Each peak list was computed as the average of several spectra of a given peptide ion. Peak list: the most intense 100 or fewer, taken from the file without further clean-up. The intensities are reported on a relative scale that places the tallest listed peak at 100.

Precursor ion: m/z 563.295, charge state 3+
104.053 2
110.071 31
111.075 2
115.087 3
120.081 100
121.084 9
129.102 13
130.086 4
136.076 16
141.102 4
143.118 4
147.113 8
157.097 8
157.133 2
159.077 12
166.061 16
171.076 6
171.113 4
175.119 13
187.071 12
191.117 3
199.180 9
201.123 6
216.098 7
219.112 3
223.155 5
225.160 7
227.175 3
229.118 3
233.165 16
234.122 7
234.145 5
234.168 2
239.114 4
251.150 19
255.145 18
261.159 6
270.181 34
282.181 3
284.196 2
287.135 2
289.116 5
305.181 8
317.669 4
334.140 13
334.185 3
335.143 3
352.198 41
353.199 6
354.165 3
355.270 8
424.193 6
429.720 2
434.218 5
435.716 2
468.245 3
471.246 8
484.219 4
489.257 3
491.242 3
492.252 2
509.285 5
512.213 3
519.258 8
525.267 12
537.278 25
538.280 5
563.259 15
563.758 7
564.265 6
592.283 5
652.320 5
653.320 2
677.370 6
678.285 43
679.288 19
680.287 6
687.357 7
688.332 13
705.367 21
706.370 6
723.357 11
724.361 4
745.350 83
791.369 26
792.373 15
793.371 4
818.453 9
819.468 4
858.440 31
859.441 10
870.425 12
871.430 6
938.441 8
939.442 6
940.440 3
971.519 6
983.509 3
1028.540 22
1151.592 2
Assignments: immonium H 110.071; immonium H 13C 111.075; immonium F 120.081; immonium F 13C 121.084; immonium Y 136.076; TGG internal 216.098; a2 223.155; b2 251.150; y2 255.145; PAL internal 282.181; TGGA internal 287.135; b7^2 317.669; b3-H2O 334.185; b3 352.198; b3 13C 353.199; y7^2 435.716; y4-H2O 471.246; y4 489.257; a6 509.285; b6 537.278; b6 13C 538.280; y5 652.320; y5 13C 653.320; a8 677.370; b8-H2O 687.357; b8 705.367; b8 13C 706.370; y6 723.357; y6 13C 724.361; b9 818.453; b9 13C 819.468; y7 870.425; y7 13C 871.430; y8 983.509; y10 1151.592
Top hit: IHTGGAPALFAYHPHV
Certainty: very high
Next best: n/a
Modified residues: none
Elemental formula: C80H114N22O19
Monoisotopic mass: 1686.8631 Da
Explained intensity: 39%
Cleavages seen: 10 of 15
From protein: D-cysteine desulfhydrase (dcyD, P76316)
Species: Escherichia coli
Order not fixed by the main ion series: I1-H2, G4-A6, H13-P14, H15-V16

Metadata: The biological material was derived from Escherichia coli. Fragmentation | HCD.